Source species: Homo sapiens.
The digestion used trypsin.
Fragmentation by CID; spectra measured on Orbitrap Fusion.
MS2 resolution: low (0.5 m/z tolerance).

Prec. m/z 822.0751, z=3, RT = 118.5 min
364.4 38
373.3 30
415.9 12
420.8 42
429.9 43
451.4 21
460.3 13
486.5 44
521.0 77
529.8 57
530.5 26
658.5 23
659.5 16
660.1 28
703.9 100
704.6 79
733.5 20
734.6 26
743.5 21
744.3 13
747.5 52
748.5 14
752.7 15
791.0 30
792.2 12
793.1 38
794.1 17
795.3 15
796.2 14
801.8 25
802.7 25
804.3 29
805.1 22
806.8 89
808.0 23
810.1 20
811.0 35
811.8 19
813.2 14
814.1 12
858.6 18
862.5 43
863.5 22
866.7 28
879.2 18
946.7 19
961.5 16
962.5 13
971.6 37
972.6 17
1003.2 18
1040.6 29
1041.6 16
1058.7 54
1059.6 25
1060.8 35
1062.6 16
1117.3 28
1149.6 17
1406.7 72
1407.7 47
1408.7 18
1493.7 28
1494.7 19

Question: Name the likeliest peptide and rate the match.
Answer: (+304.21)-SHESLLSPC(+57.02)STVEC(+57.02)LDLGR
Chance of being right: 0.99

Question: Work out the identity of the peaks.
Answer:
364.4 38 a1
373.3 30 b4^2
415.9 12 ?
420.8 42 ?
429.9 43 b5^2
451.4 21 ?
460.3 13 y4
486.5 44 b6^2
521.0 77 ?
529.8 57 b7^2
530.5 26 ?
658.5 23 b3 or b9^2
659.5 16 ?
660.1 28 ?
703.9 100 y12^2
704.6 79 ?
733.5 20 y6
734.6 26 ?
743.5 21 b11-H2O^2
744.3 13 ?
747.5 52 y13^2
748.5 14 ?
752.7 15 b11^2
791.0 30 ?
792.2 12 ?
793.1 38 b12-H2O^2
794.1 17 ?
795.3 15 ?
796.2 14 ?
801.8 25 ?
802.7 25 ?
804.3 29 y14^2
805.1 22 ?
806.8 89 ?
808.0 23 ?
810.1 20 ?
811.0 35 ?
811.8 19 ?
813.2 14 ?
814.1 12 ?
858.6 18 b5
862.5 43 y7
863.5 22 y7 isotope
866.7 28 b13^2
879.2 18 ?
946.7 19 b14^2
961.5 16 y8
962.5 13 y8 isotope
971.6 37 b6
972.6 17 b6 isotope
1003.2 18 b15^2
1040.6 29 b7-H2O
1041.6 16 b7-H2O isotope
1058.7 54 b7
1059.6 25 b7 isotope
1060.8 35 b16^2
1062.6 16 y9
1117.3 28 b17^2
1149.6 17 y10
1406.7 72 y12
1407.7 47 y12 isotope
1408.7 18 ?
1493.7 28 y13
1494.7 19 y13 isotope

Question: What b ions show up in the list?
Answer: b4, b5, b6, b7, b11, b13, b14, b15, b16 and b17.

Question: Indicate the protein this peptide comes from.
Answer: Ras GTPase-activating protein nGAP (RASAL2, Q9UJF2), residues 89 to 107.